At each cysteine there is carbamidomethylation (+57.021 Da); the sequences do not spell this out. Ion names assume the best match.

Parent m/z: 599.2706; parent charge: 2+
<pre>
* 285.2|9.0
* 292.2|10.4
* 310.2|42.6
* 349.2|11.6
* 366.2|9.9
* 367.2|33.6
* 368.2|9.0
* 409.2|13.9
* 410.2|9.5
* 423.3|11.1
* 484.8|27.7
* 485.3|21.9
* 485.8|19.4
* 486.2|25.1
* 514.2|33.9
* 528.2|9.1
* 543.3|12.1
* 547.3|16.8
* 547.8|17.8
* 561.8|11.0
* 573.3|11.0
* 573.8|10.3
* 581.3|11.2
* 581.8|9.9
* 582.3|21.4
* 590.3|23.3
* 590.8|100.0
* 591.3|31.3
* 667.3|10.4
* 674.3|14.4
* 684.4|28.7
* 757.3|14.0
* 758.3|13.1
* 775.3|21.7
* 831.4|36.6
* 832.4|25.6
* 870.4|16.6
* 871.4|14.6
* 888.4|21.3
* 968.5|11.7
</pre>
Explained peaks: 310.2 y(2), 423.3 y(3), 684.4 y(5), 831.4 y(6), 968.5 y(7), 484.8 y(7)^2, 367.2 b(3), 514.2 b(4), 674.3 b(5), 775.3 b(6), 888.4 b(7), 292.2 y(2)-H2O, 667.3 y(5)-NH3, 349.2 b(3)-H2O, 757.3 b(6)-H2O, 870.4 b(7)-H2O, 486.2 a(4), 590.3 p-H2O^2, 368.2 b(3) isotope
Sequences that fit:
  NDHFCTLYK (confident)
Mods: only the fixed ones | Chemical formula: C53H76N14O16S | Share of listed intensity explained: 50% | Cleavages seen: 6 of 8 | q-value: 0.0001 | From protein: Uncharacterized protein YGL082W (YGL082W, P53155) | Measured neutral mass: 1196.527 Da | Order not fixed by the main ion series: N1-D2, Y8-K9

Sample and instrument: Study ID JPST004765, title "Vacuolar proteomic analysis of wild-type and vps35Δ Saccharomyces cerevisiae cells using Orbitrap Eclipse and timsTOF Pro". Species of origin: Saccharomyces cerevisiae. Enzyme used for proteolysis: trypsin. Fragment tolerance: 0.5 m/z.